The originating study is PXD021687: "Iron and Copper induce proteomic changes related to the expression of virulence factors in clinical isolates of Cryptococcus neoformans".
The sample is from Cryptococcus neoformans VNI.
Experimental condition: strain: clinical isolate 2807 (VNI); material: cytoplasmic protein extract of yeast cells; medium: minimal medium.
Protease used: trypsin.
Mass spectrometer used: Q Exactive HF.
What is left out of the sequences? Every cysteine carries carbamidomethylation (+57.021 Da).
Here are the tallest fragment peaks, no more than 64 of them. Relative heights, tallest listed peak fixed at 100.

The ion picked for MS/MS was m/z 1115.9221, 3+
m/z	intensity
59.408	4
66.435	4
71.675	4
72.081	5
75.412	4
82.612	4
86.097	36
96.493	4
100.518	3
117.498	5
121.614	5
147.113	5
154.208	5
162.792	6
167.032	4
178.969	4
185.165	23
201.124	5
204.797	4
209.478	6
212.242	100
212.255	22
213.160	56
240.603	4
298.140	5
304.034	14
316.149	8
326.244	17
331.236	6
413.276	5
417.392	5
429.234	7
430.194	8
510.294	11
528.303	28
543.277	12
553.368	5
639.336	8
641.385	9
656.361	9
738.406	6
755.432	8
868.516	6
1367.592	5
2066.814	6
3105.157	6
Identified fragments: 72.081 = V immonium; 86.097 = L/I immonium; 147.113 = y1; 185.165 = a2; 201.124 = internal IS; 213.160 = b2; 298.140 = internal ISD-H2O; 316.149 = internal ISD; 326.244 = b3; 331.236 = y3; 413.276 = b4; 429.234 = internal ISDI; 430.194 = internal SDIN; 510.294 = b5-H2O; 528.303 = b5; 641.385 = b6; 738.406 = b7-NH3; 755.432 = b7; 868.516 = b8
Putative peptide: LVISDINLPNVEAAAQLINAHFPECDAVAIK
Posterior probability: 0.90
Mods: only the fixed ones; Mass error: +0.2 ppm; Explained intensity: 49%; Organism: Cryptococcus neoformans; Precursor neutral mass: 3344.744 Da; Residues whose order the peaks leave open: L1-V2, P9-V28, A29-I30